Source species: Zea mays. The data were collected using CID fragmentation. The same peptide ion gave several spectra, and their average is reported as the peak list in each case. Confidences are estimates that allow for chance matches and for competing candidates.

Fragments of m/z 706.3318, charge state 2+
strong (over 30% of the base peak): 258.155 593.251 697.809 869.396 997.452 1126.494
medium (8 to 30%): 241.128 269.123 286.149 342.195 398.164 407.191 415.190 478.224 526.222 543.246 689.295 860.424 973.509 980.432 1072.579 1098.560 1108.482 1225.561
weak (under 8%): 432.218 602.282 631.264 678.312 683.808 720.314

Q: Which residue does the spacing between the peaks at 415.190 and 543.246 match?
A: A gap of 128.056 fits glutamine (Q), residue mass 128.059.

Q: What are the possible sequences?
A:
* WVEQYLDAMEK - 0.99

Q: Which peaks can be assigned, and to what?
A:
* 1126.494 = y9
* 869.396 = y7
* 697.809 = prec-NH3^2+
* 258.155 = a2
* 997.452 = y8
* 593.251 = y5
* 478.224 = y4
* 286.149 = b2
* 1225.561 = y10
* 415.190 = b3
* 980.432 = y8-NH3
* 543.246 = b4
* 1108.482 = y9-H2O
* 407.191 = y3
* 526.222 = b4-NH3

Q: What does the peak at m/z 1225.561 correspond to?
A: Ion y10 is the peak at m/z 1225.561: the last 10 residues (VEQYLDAMEK), charge 1+.